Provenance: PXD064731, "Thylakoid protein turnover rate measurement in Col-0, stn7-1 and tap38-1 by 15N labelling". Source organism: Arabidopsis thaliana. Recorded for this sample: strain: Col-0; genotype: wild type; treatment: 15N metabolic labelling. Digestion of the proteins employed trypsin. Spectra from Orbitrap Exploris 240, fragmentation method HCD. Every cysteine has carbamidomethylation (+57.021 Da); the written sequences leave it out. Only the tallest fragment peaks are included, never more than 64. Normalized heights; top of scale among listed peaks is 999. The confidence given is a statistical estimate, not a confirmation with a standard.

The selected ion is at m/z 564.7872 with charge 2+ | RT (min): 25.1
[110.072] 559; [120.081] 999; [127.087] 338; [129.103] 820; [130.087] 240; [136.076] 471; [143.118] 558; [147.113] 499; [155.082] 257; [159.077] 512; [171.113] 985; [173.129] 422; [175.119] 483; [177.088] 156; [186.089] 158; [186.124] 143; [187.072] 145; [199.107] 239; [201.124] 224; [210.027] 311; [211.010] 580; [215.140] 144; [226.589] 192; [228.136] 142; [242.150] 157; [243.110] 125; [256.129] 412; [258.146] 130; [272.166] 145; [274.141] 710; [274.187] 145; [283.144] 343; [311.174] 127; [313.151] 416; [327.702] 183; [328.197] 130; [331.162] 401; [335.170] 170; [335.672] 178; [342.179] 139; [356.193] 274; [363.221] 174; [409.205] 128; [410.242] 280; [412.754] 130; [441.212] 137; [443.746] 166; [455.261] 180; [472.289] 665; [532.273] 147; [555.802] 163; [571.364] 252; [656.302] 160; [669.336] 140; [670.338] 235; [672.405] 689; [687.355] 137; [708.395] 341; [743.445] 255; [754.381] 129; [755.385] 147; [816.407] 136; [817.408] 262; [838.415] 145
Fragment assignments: 177.09 is y2, 274.14 is y3, 331.16 is y4, 171.11 is b2, 242.15 is b3, 356.19 is b4, 455.26 is b5, 159.08 is y2-H2O, 256.13 is y3-H2O, 313.15 is y4-H2O, 441.21 is y5-H2O, 656.30 is y8-H2O, 838.42 is b10-NH3, 143.12 is a2, 328.20 is a4, 243.11 is internal GAN, 342.18 is internal GANV
Matches:
  LGANVGSAQGPTG, 99%
Modifications: none
Formula: C46H77N15O18
Monoisotopic mass: 1127.5571 Da
Intensity explained: 30%
Precursor neutral mass: 1127.560 Da
Peptide ends: one end was not made by the enzyme